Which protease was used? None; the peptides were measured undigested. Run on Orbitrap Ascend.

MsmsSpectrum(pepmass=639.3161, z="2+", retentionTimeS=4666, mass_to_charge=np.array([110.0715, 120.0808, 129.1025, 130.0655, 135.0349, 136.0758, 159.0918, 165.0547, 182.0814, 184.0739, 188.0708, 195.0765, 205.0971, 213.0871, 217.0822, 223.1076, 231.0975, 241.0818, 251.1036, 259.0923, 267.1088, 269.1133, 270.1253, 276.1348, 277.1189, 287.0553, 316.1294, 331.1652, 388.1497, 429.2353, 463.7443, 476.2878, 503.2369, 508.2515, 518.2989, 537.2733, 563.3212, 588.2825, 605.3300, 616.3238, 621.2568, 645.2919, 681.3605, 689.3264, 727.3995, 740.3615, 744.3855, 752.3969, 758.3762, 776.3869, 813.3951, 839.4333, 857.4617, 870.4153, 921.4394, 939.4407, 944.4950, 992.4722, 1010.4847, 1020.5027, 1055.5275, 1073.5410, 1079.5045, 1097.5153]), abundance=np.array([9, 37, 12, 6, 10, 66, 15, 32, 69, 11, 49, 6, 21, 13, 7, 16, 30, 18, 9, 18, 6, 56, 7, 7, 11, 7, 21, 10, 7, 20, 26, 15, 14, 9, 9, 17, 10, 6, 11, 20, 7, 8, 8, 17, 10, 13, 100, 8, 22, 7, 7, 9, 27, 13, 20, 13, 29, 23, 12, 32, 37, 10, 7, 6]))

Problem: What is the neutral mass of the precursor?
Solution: 1276.618 Da, i.e. (m/z − 1.00728) × 2.

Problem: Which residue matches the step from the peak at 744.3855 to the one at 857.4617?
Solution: The spacing comes out at 113.0762. That corresponds to leucine or isoleucine (L/I), residue mass 113.0841.

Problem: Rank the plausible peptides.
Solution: HEVHIQLSEW
ID confidence: 0.99

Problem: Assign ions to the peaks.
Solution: 205.0971 is y1; 267.1088 is b2; 503.2369 is b4; 616.3238 is b5; 744.3855 is b6; 857.4617 is b7; 429.2353 is b7++; 944.4950 is b8; 1073.5410 is b9; 537.2733 is b9++; 316.1294 is y2-H2O; 645.2919 is y5-NH3; 758.3762 is y6-NH3; 463.7443 is b8-H2O++; 1055.5275 is b9-H2O; 110.0715 is immonium H; 159.0918 is immonium W
Likely co-fragmented peptide: EEFEKLYASY/2 at m/z 639.80, with 182.0814 is y1; 259.0923 is b2; 269.1133 is y2; 776.3869 is b6; 939.4407 is b7; 1010.4847 is b8; 1020.5027 is y8; 1097.5153 is b9